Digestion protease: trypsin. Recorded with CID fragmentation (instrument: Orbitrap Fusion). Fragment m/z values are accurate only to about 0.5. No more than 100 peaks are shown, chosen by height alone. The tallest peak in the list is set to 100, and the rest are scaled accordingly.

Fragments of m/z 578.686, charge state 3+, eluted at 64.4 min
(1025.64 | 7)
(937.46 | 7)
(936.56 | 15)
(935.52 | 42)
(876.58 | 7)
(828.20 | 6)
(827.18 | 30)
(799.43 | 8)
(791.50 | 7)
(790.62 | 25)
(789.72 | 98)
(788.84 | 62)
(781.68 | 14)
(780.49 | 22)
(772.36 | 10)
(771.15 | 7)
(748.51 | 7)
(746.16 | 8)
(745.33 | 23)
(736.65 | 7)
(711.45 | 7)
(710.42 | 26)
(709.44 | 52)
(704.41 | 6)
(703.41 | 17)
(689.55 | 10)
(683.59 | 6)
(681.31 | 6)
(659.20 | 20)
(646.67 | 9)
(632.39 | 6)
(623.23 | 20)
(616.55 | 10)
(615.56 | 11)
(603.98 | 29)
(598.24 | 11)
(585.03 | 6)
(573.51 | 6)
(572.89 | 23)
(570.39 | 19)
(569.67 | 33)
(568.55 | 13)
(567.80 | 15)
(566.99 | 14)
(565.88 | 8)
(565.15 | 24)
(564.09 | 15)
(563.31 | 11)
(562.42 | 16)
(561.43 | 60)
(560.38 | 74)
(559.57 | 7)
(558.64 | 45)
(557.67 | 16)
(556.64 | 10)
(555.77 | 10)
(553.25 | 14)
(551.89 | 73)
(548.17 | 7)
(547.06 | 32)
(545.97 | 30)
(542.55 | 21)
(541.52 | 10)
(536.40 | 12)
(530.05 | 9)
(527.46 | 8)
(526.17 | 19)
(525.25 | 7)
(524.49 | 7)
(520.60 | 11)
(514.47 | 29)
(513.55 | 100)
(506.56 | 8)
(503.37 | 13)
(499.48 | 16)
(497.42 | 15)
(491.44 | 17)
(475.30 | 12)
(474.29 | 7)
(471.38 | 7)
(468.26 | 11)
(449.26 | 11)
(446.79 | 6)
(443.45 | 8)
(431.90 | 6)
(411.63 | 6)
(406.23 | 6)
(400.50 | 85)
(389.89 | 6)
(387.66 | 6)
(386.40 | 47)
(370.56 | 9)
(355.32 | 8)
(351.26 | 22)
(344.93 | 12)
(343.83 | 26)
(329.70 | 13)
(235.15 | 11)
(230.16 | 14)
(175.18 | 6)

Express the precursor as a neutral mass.
By the relation M = (m/z − 1.00728) × 3, M is 1733.036 Da.

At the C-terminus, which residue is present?
R, arginine.

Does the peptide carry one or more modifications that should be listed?
Modified: yes (a TMT 6/10/11-plex tag on the N-terminus and a TMT 6/10/11-plex tag on K2).

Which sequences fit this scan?
1) (tmt)-VK(tmt)IPEPHTQAR: high, 99%

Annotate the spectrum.
175.18 -> y_1; 475.30 -> y_4; 709.44 -> y_6; 355.32 -> y_6^2; 935.52 -> y_8; 468.26 -> y_8^2; 703.41 -> y_10^2; 343.83 -> b_2^2; 799.43 -> b_3; 400.50 -> b_3^2; 1025.64 -> b_5; 513.55 -> b_5^2; 745.33 -> b_9^2; 780.49 -> b_10^2; 572.89 -> precursor-18^3; 710.42 -> y_6+i; 936.56 -> y_8+i